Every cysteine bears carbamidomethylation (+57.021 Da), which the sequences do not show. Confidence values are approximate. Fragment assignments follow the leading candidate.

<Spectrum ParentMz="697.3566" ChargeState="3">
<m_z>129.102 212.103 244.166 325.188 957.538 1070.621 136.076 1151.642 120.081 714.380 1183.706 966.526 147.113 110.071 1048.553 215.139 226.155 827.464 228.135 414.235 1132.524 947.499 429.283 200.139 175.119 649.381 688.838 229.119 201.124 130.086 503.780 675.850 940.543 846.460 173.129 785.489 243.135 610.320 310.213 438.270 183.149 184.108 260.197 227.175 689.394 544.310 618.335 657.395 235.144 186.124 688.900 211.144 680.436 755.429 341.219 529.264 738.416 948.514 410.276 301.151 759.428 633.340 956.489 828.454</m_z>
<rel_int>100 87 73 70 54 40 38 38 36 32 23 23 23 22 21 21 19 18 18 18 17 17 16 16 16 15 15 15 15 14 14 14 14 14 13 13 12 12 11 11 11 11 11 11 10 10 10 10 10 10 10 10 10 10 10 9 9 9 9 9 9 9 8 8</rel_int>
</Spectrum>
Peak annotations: no assignments
Top candidate: no peptide assigned
Precursor neutral mass: 2089.048 Da

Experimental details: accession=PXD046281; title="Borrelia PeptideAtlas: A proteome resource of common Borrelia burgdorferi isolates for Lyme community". The biological material was derived from Borreliella burgdorferi. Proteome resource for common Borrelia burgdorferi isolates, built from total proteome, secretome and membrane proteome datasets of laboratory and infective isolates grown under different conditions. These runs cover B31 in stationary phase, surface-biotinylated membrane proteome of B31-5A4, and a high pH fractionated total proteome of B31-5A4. Experimental condition: run type: fraction series; strain: B31-5A4; extract: total proteome, high pH reversed-phase fractionation; fraction: fraction 11.